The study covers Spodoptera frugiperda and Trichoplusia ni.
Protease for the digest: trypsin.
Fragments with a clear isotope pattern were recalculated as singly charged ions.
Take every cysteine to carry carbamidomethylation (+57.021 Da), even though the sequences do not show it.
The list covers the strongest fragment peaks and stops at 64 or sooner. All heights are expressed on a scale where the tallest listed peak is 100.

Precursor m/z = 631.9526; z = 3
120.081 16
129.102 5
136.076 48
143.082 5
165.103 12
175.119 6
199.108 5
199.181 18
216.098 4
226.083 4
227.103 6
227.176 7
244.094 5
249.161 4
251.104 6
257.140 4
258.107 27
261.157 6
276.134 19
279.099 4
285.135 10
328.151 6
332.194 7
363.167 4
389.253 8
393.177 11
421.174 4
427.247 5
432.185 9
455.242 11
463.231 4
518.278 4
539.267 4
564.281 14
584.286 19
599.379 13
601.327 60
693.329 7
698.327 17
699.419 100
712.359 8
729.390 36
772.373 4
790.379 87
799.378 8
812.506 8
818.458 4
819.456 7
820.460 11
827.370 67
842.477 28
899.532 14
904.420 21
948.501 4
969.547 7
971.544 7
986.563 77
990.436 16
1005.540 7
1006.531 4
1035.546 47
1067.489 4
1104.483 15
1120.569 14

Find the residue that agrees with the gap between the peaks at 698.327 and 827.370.
The distance between the peaks is 129.043, which fits the residue mass of glutamate (E), 129.043.

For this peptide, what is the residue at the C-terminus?
Lysine, K.

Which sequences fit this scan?
HFGLENEYNPETMANK
Estimated probability: 0.99
Next best: n/a

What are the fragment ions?
120.081: imm(F); 129.102: y1-H2O; 136.076: imm(Y); 257.140: a2; 261.157: y2; 285.135: b2; 328.151: int(PET); 332.194: y3; 427.247: a4; 455.242: b4; 463.231: y4; 564.281: y5; 584.286: b5; 693.329: y6; 698.327: b6; 772.373: y7-H2O; 790.379: y7; 799.378: a7; 827.370: b7; 904.420: y8; 990.436: b8; 1067.489: y9; 1104.483: b9